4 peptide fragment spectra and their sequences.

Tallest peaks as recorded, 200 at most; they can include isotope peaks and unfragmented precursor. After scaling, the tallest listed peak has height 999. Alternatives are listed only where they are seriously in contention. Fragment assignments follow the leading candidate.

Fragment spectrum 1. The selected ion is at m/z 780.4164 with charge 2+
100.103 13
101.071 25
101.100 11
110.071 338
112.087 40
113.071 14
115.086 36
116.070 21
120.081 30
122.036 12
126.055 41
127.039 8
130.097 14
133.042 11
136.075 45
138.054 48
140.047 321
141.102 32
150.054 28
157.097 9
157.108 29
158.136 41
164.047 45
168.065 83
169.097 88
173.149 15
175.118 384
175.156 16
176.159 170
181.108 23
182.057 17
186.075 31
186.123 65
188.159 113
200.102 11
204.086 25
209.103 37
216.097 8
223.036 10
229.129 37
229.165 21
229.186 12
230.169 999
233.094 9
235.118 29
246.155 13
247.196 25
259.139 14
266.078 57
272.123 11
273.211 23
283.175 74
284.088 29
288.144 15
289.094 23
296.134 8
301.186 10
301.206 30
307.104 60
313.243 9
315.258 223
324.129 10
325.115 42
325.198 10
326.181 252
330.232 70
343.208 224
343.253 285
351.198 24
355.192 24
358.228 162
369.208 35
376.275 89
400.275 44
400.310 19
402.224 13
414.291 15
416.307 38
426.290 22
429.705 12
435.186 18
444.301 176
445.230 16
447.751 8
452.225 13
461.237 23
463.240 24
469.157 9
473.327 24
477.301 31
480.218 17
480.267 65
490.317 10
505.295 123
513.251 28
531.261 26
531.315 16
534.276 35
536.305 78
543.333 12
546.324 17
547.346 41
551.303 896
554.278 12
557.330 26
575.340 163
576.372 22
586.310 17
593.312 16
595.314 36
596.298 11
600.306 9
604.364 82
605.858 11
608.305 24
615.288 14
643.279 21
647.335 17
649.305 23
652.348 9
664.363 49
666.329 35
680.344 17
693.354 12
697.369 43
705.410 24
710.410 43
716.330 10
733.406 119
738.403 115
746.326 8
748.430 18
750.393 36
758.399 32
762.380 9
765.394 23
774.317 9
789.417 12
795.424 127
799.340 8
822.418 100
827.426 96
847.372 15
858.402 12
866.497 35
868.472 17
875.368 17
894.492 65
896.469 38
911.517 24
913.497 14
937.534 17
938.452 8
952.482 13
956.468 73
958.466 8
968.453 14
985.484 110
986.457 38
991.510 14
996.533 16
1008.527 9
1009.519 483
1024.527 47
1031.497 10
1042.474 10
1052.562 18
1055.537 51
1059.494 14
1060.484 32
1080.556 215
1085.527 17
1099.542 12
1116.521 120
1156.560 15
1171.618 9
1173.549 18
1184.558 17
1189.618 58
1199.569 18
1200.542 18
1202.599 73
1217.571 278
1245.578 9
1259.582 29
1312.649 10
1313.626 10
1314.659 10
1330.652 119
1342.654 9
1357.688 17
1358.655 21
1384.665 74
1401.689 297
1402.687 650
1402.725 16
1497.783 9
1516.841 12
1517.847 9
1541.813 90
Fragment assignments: imm(H) = 110.07, imm(R-NH3) = 112.09, imm(Y) = 136.08, PA-CO internal = 141.10, GV internal = 157.10, y1-H2O = 157.11, PA internal = 169.10, y1 = 175.12, AH-CO internal = 181.11, AH internal = 209.10, y2-NH3 = 229.13, intact tag = 230.17, TM internal = 233.09, HP internal = 235.12, y2 = 246.16, GVD internal = 272.12, a1 = 315.26, DAH internal = 324.13, y3-H2O = 325.20, y3-NH3 = 326.18, y3 = 343.21, b1 = 343.25, a2 = 416.31, b2-H2O = 426.29, YGVD internal = 435.19, b2 = 444.30, y4-NH3 = 463.24, y4 = 480.27, y5-NH3 = 534.28, a3 = 547.35, y5 = 551.30, b3-H2O = 557.33, b3 = 575.34, b9-H2O^2+ = 600.31, y6-NH3 = 649.31, y6 = 666.33, b11^2+ = 693.35, a4 = 710.41, b4 = 738.40, y7 = 765.39, b5 = 795.42, y8 = 822.42, a6 = 866.50, b6 = 894.49, y9-NH3 = 968.45, y9 = 985.48, b7-H2O = 991.51, b7 = 1009.52, a8 = 1052.56, b8 = 1080.56, y10 = 1116.52, y11-H2O = 1199.57, y11-NH3 = 1200.54, y11 = 1217.57, b10 = 1314.66
First choice: [TMT6plex]-LTMYGVDAHPAR (99%)

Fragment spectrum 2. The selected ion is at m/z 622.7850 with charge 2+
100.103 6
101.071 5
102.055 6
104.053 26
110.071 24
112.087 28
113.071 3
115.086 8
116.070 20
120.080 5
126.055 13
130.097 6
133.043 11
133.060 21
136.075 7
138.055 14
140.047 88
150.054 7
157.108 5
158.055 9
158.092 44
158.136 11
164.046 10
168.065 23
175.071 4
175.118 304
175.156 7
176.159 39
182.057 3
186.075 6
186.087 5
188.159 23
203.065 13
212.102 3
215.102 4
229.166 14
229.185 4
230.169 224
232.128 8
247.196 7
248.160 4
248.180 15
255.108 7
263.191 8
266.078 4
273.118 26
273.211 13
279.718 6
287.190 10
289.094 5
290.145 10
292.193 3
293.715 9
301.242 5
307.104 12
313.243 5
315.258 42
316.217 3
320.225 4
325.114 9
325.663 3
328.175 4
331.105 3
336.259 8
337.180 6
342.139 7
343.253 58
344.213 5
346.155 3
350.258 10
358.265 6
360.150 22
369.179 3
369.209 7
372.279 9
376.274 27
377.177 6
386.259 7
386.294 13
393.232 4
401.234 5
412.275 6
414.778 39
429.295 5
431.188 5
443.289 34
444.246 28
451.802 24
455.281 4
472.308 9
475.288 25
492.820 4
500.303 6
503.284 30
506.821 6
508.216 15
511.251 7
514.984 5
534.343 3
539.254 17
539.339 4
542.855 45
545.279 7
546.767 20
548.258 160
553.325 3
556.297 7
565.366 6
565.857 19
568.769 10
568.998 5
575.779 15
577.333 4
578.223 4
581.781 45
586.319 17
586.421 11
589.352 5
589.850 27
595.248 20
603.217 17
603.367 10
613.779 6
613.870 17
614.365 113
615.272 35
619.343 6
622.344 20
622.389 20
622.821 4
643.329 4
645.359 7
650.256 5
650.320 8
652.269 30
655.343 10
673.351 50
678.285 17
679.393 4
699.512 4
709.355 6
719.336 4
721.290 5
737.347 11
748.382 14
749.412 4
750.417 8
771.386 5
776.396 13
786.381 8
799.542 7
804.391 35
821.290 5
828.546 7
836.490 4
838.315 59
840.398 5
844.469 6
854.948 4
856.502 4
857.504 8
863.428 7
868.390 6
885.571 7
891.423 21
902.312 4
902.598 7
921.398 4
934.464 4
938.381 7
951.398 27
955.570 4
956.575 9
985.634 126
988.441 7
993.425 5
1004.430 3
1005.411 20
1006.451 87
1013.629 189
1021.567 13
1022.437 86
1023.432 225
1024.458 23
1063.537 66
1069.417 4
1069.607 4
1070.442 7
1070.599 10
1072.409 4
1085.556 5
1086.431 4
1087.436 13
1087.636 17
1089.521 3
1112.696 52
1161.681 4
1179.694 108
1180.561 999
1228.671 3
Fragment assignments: imm(M) = 104.05, imm(R-NH3) = 112.09, imm(C(cam)) = 133.04, y1-H2O = 157.11, y1-NH3 = 158.09, y1 = 175.12, intact tag = 230.17, y2-NH3 = 273.12, y2 = 290.15, a1 = 315.26, b1 = 343.25, y3-NH3 = 360.15, y3 = 377.18, a2 = 475.29, b2 = 503.28, y4 = 508.22, y5-NH3 = 578.22, b3-CH4SO = 586.32, y5 = 595.25, p-H2O^2+ = 613.78, b3 = 650.32, b4-CH4SO = 673.35, y6-CH4SO = 678.29, a4 = 709.36, b4-H2O = 719.34, b4 = 737.35, b5-CH4SO = 804.39, y7-CH4SO = 838.32, a5 = 840.40, b5 = 868.39, b6-CH4SO = 891.42, y7 = 902.31, b7-CH4SO = 1006.45, b7 = 1070.44
First choice: [TMT6plex]-LC[Carbamidomethyl]M[Oxidation]SMSDR (90%)

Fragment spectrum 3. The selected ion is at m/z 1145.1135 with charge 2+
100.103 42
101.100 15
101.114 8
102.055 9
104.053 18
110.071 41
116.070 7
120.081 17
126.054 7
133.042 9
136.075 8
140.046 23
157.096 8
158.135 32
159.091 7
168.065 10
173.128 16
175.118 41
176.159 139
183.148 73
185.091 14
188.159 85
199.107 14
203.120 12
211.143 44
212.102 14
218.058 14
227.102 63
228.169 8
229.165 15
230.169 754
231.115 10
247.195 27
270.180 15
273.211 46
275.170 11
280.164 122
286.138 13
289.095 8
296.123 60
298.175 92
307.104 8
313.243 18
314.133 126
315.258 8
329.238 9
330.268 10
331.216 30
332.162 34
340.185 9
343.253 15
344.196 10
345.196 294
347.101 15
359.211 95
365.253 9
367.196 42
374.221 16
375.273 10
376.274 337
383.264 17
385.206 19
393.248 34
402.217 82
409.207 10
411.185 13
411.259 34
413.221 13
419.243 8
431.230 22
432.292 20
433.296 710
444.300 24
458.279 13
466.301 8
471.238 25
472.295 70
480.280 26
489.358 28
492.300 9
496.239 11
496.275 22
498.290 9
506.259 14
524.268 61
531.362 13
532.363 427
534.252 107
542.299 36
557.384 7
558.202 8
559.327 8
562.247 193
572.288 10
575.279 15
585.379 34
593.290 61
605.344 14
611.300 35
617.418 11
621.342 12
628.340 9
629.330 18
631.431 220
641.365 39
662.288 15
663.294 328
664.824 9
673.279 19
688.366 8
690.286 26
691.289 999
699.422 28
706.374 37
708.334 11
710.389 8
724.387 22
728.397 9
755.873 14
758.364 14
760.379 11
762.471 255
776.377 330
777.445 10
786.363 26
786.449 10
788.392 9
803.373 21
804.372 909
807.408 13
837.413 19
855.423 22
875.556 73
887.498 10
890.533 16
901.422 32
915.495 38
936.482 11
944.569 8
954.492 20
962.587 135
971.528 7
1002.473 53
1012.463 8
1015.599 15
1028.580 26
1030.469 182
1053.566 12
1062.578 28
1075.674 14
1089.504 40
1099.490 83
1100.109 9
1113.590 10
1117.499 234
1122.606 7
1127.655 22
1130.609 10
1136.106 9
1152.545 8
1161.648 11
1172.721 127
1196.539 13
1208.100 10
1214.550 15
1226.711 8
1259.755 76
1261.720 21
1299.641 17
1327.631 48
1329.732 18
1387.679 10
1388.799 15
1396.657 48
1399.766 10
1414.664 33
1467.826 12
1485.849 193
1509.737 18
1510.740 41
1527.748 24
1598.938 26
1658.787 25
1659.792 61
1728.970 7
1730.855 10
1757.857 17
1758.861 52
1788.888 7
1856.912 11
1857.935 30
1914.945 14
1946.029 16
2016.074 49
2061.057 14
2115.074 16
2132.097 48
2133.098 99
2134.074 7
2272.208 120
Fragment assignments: imm(E) = 102.06, imm(M) = 104.05, imm(C(cam)) = 133.04, VG internal = 157.10, LP-CO internal = 183.15, SP internal = 185.09, PE-CO internal = 199.11, MV-CO internal = 203.12, LP internal = 211.14, GC[Carbamidomethyl] internal = 218.06, PE internal = 227.10, intact tag = 230.17, MV internal = 231.12, SPI-H2O internal = 280.16, PES-H2O internal = 296.12, SPI internal = 298.18, PES internal = 314.13, SIM internal = 332.16, ELP internal = 340.19, b1 = 345.20, GC[Carbamidomethyl]E internal = 347.10, a2 = 374.22, y1 = 376.27, SPIS internal = 385.21, b2 = 402.22, PESP internal = 411.19, PISI internal = 411.26, SIMV internal = 431.23, y2 = 433.30, PESPI internal = 524.27, y3 = 532.36, a3 = 534.25, PISIM internal = 542.30, b3 = 562.25, PESPIS internal = 611.30, y4 = 631.43, PISIMV internal = 641.37, a4 = 663.29, b4-H2O = 673.28, b4 = 691.29, y5 = 762.47, a5 = 776.38, b5-H2O = 786.36, b5 = 804.37, y6 = 875.56, b6 = 901.42, y7-H2O = 944.57, y7 = 962.59, a7 = 1002.47, b7-H2O = 1012.46, b7 = 1030.47, y8 = 1075.67, a8 = 1089.50, b8-H2O = 1099.49, b8 = 1117.50, p-H2O^2+ = 1136.11, y9 = 1172.72, b9-H2O = 1196.54, b9 = 1214.55, y10 = 1259.76, a10 = 1299.64, b10 = 1327.63, y11 = 1388.80, b11-H2O = 1396.66, b11 = 1414.66, y12-H2O = 1467.83, y12 = 1485.85, b12-H2O = 1509.74, b12 = 1527.75, y13 = 1598.94, b13 = 1658.79, b14 = 1757.86, b15 = 1856.91
First choice: [TMT6plex]-DGC[Carbamidomethyl]ELPESPISIMVVGK[TMT6plex] (99%)

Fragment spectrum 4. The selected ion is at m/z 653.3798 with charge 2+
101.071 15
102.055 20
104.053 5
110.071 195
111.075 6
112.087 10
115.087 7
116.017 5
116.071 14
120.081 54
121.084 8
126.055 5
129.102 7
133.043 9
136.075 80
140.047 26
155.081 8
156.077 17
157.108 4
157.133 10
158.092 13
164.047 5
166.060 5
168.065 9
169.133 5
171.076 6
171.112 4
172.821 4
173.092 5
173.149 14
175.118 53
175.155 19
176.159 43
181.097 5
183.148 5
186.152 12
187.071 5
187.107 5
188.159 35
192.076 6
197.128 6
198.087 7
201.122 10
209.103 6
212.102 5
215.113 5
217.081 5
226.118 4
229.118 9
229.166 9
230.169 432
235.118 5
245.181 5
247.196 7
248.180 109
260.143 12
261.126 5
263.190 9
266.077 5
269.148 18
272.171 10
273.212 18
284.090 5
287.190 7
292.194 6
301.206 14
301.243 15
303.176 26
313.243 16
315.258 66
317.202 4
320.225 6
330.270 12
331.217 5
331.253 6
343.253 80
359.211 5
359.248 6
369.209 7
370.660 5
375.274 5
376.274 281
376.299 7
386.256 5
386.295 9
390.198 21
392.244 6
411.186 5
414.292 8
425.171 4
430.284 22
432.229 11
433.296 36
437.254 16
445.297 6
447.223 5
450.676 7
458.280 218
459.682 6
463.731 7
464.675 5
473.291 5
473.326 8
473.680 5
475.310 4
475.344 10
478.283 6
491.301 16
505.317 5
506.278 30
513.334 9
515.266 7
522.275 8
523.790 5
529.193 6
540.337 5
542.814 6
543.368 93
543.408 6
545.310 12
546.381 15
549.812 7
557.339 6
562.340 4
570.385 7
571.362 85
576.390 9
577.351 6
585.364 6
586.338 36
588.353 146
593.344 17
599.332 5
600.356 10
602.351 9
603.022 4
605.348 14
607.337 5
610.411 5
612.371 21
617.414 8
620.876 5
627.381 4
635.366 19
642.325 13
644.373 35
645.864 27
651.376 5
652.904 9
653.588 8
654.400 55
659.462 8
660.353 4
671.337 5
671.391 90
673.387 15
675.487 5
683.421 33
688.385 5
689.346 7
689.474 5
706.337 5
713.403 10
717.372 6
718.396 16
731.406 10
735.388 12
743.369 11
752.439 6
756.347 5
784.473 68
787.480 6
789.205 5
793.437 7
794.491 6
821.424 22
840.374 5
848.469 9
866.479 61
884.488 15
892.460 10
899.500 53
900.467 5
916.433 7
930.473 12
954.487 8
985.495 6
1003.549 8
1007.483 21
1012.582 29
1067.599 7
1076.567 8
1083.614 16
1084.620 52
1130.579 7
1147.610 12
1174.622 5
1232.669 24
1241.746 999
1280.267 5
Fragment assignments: imm(M) = 104.05, intact tag = 230.17, a1 = 315.26, b1 = 343.25, y1-NH3 = 359.25, y1 = 376.27, a2 = 430.28, b2 = 458.28, y2-H2O = 473.29, y2 = 491.30, a3 = 543.37, b3 = 571.36, y3 = 588.35, p-H2O^2+ = 644.37, b4-CH4SO = 654.40, y4-CH4SO = 671.39, y4-H2O = 717.37, b4 = 718.40, y4 = 735.39, y5-CH4SO = 784.47, y5 = 848.47, b6-CH4SO = 866.48, y6-CH4SO = 899.50, b6 = 930.47
First choice: [TMT6plex]-LDIM[Oxidation]PDK[TMT6plex] (99%)

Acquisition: The sample analysed here came from Nematostella vectensis. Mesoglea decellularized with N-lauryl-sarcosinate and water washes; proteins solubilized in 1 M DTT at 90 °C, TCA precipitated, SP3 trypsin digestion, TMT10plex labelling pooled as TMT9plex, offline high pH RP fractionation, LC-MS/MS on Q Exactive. The digest was prepared with trypsin. Measurements were performed with Q Exactive as the instrument.